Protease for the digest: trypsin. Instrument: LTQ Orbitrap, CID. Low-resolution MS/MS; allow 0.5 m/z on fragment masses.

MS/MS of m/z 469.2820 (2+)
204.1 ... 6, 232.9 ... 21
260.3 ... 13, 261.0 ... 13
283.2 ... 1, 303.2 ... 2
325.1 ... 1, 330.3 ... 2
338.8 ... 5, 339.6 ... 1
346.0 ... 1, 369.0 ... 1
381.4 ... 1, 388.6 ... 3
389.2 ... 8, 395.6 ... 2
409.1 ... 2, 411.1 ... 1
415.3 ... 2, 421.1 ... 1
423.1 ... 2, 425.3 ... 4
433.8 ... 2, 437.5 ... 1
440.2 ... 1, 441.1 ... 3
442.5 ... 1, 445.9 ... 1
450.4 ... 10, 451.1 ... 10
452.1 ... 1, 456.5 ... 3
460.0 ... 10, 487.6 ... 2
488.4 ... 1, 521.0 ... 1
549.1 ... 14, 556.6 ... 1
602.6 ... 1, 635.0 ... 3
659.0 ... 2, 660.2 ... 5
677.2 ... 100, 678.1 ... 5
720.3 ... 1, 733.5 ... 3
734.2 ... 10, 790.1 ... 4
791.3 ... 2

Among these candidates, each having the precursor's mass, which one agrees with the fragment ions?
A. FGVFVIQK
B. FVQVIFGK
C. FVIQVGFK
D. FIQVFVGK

D fits best. Matched b and y ions by option: 7 for A, 7 for B, 6 for C and 13 for D.

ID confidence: 99%
Peak identities:
mz,ion
204.1,y2
303.2,y3
450.4,y4
549.1,y5
677.2,y6
790.1,y7
261.0,b2
389.2,b3
734.2,b6
660.2,y6-NH3
232.9,a2
460.0,parent-H2O^2
678.1,y6+i